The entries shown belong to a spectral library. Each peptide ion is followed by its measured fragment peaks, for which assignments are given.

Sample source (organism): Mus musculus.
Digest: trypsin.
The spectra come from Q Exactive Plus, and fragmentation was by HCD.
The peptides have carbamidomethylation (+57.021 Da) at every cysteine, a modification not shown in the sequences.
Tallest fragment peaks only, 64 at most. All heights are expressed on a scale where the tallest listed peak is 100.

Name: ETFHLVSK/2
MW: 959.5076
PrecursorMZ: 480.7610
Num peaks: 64
69.071 5
70.066 18
72.081 61 imm(V)
74.061 7 imm(T)
84.045 11 imm(E-H2O)
84.081 44 imm(K-NH3)
86.097 100 imm(L/I)
87.056 3
97.441 4
97.448 9
101.071 6
101.108 5 imm(K)
102.055 18 a1
110.072 30 imm(H)
120.081 29 imm(F)
129.066 7
129.102 61 y1-H2O
130.086 27 y1-NH3
136.075 10
140.071 9
147.113 41 y1
158.081 5
169.133 5
171.076 3
173.129 3
175.119 16
185.092 13
187.108 6 int VS
201.123 6
203.103 10 a2
213.087 12 b2-H2O
216.134 15 y2-H2O
221.128 5
229.118 9
231.098 5 b2
234.145 39 y2
242.150 5
244.165 10
246.127 6
251.150 8 int HL
258.145 3
285.134 8 int FH
292.182 6 y5++
333.212 13 y3
398.218 8 int FHL
446.297 19 y4
469.224 10
471.759 11 precursor-H2O++
497.215 26 b4-H2O
515.226 6 b4
518.271 3
582.303 6
583.359 18 y5
610.297 22 b5-H2O
619.353 6
628.309 10 b5
638.370 8
686.426 5
690.328 17
709.368 9 b6-H2O
730.428 11 y6
731.402 8
778.386 3
846.408 12
Confidence: confident

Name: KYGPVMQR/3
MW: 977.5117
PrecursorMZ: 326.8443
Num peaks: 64
70.066 100 imm(P)
72.081 86 imm(V)
84.045 6 imm(Q-NH3)
84.081 67 imm(K-NH3)
86.061 5
86.097 21
97.447 4
98.984 33
100.040 9
101.108 5 a1
104.053 50 imm(M)
110.071 6
115.076 6
115.087 4
116.071 4
120.081 11
127.086 5 int GP-CO
129.102 25
130.086 9
133.043 17
136.075 8 imm(Y)
137.009 9
137.107 4
141.102 14
147.113 10
155.081 9 int GP
158.092 6 y1-NH3
166.086 7
174.992 17
175.119 40 y1
181.133 11
238.156 8
251.121 4
254.139 5
260.106 6 int MQ
263.084 9
264.068 10
274.155 5 b2-H2O
280.112 4
286.150 19 y2-NH3
303.177 41 y2
308.107 9
308.149 12
308.185 12
309.091 5
309.184 5
309.218 4
310.199 4
318.144 11 int YGP
321.192 4 a3
332.160 6 b3-NH3
337.223 4
349.186 45 b3
389.218 4
399.181 4
406.170 5
417.197 5
434.217 84 y3
446.239 18 b4
477.242 7
517.314 7 a5
522.267 6
533.287 9 y4
545.305 8 b5
Confidence: confident

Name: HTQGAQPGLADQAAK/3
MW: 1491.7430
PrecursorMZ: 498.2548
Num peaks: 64
110.072 22 imm(H)
127.087 6
129.066 6
129.102 10 y1-H2O
130.087 5 y1-NH3
147.113 9 y1
155.082 14
155.118 4
157.133 8
175.119 22
185.129 6
218.150 4 y2
219.115 10
239.115 9 b2
244.092 3
255.145 13
257.124 3 int QGA
268.166 4 int PGL
272.171 8
289.187 5 y3
299.154 6
304.162 4
315.130 7 int ADQ
331.152 15
334.690 7
367.175 6 b3
385.220 5
386.167 5 int ADQA
400.221 6 y4-NH3
415.192 4
417.245 10 y4
424.193 24 b4
432.220 20
435.738 6 y9++
454.228 9 int PGLAD
467.236 7 a5
477.222 10 b5-H2O
495.231 34 b5
512.257 18
514.262 29 y5-H2O
532.271 11 y5
543.256 4
548.212 5
561.260 17
597.302 10
603.309 29 y6
605.275 8 b6-H2O
618.285 4
623.290 27 b6
644.340 12
661.297 53
662.308 100
668.370 5
696.365 4
715.338 19
716.405 11
732.367 18
733.348 37
760.362 26
773.414 23 y8
777.360 8 b8
814.403 6
832.411 6
870.467 29 y9
Confidence: confident

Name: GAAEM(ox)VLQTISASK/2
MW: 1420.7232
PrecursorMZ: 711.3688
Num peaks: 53
101.071 14 a2
106.395 8
110.071 13
120.081 49
120.775 7
129.066 9 b2
129.102 37 y1-H2O
130.086 18 y1-NH3
136.075 100
137.136 7
147.112 30 y1
158.964 9
160.207 8
173.165 7
181.098 8
183.114 7
199.107 16
200.103 17 b3
201.086 13
208.170 8
219.763 7
222.563 8
234.144 18 y2
245.685 7
261.650 7
266.184 7
268.507 8
284.124 9
293.295 8
305.182 9 y3
392.212 45 y4
398.721 9
505.297 10 y5
513.313 9
566.326 13
600.792 9
606.342 38 y6
607.337 9
637.249 9
694.386 14
717.377 17 y7-NH3
734.395 16 y7
739.352 11
760.401 10
785.385 35
847.482 48 y8
847.648 9
910.445 8
932.438 12
946.552 46 y9
1029.564 9
1093.584 12 y10
1178.637 9
Confidence: confident